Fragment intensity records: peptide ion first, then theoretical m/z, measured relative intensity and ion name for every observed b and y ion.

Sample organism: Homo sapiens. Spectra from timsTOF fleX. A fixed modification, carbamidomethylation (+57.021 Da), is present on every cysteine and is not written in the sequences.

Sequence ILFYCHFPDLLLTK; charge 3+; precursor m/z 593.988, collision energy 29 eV
• 622.3288 / 100.0 (y(10) 2+)
• 653.8181 / 47.7 (b(10) 2+)
• 777.3947 / 68.2 (y(12) 2+)
• 834.3967 / 27.3 (b(6))
• 946.5608 / 13.6 (y(8))
• 1083.6198 / 11.4 (y(9))

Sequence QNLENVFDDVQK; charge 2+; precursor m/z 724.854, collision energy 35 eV
• 599.2784 / 41.5 (b(5))
• 960.4421 / 52.8 (b(8))
• 964.4734 / 100.0 (y(8))
• 1093.5160 / 83.0 (y(9))
• 1206.6001 / 22.6 (y(10))

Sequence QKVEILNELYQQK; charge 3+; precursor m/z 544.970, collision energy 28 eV
• 808.4199 / 100.0 (y(6))
• 825.4828 / 56.2 (b(7))
• 922.4629 / 100.0 (y(7))
• 954.5255 / 50.0 (b(8))
• 1035.5470 / 93.8 (y(8))
• 1067.6095 / 77.1 (b(9))

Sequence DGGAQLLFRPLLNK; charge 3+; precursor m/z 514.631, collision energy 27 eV
• 429.1729 / 52.3 (b(5))
• 557.3608 / 81.8 (y(9) 2+)
• 887.5461 / 54.5 (y(7))
• 1000.6302 / 100.0 (y(8))
• 1113.7142 / 63.6 (y(9))
• 1241.7728 / 47.7 (y(10))

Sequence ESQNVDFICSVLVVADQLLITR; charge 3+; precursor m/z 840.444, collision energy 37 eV
• 459.1834 / 100.0 (b(4))
• 858.5043 / 23.3 (y(7))
• 929.5414 / 53.5 (y(8))
• 1028.6099 / 30.2 (y(9))
• 1127.6783 / 25.6 (y(10))

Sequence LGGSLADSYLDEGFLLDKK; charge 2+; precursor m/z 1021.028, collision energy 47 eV
• 820.4927 / 18.2 (y(7))
• 949.5353 / 42.8 (y(8))
• 977.4938 / 29.9 (b(10))
• 1064.5623 / 66.2 (y(9))
• 1092.5208 / 100.0 (b(11))
• 1177.6464 / 35.1 (y(10))

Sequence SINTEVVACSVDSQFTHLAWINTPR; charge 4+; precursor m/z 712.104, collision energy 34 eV
• 545.2566 / 36.5 (b(5))
• 843.4233 / 98.6 (y(14) 2+)
• 857.4628 / 55.4 (y(7))
• 892.9576 / 89.2 (y(15) 2+)
• 936.4736 / 50.0 (y(16) 2+)
• 970.5469 / 47.3 (y(8))
• 1016.4889 / 83.8 (y(17) 2+)
• 1052.0074 / 100.0 (y(18) 2+)
• 1101.5416 / 55.4 (y(19) 2+)
• 1107.6058 / 17.6 (y(9))
• 1237.0945 / 48.7 (b(22) 2+)

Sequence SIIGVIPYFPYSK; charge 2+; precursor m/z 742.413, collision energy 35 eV
• 494.2609 / 45.5 (y(4))
• 804.3926 / 11.4 (y(6))
• 901.4454 / 70.5 (y(7))
• 1014.5295 / 100.0 (y(8))
• 1113.5979 / 40.9 (y(9))
• 1170.6194 / 54.5 (y(10))

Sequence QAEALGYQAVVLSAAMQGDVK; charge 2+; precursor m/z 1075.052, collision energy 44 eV
• 733.3516 / 91.5 (b(7))
• 906.4349 / 40.7 (y(9))
• 932.4472 / 100.0 (b(9))
• 1019.5190 / 39.0 (y(10))
• 1031.5156 / 20.3 (b(10))
• 1118.5874 / 62.7 (y(11))

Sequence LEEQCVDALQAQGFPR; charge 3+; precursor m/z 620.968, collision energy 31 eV
• 874.3611 / 100.0 (b(7))
• 916.4999 / 25.0 (y(8))
• 945.3983 / 56.0 (b(8))
• 987.5370 / 11.9 (y(9))
• 1058.4823 / 60.7 (b(9))
• 1102.5640 / 34.5 (y(10))

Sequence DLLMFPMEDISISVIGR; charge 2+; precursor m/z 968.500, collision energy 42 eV
• 717.3640 / 61.5 (b(6))
• 844.5251 / 12.1 (y(8))
• 848.4045 / 11.0 (b(7))
• 959.5520 / 100.0 (y(9))
• 977.4471 / 48.3 (b(8))
• 1088.5946 / 38.5 (y(10))
• 1316.6879 / 11.0 (y(12))
• 1463.7562 / 24.2 (y(13))

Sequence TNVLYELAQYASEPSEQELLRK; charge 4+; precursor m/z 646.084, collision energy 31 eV
• 720.3563 / 52.1 (b(6))
• 874.9443 / 89.1 (y(15) 2+)
• 904.4775 / 100.0 (b(8))
• 931.4863 / 75.3 (y(16) 2+)
• 996.0076 / 56.2 (y(17) 2+)
• 1032.5360 / 68.5 (b(9))
• 1077.5393 / 69.9 (y(18) 2+)
• 1099.6106 / 86.3 (y(9))

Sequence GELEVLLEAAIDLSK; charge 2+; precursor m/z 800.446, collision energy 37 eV
• 846.4567 / 75.7 (y(8))
• 959.5408 / 100.0 (y(9))
• 1025.5514 / 35.1 (b(10))
• 1072.6249 / 68.9 (y(10))
• 1171.6932 / 28.4 (y(11))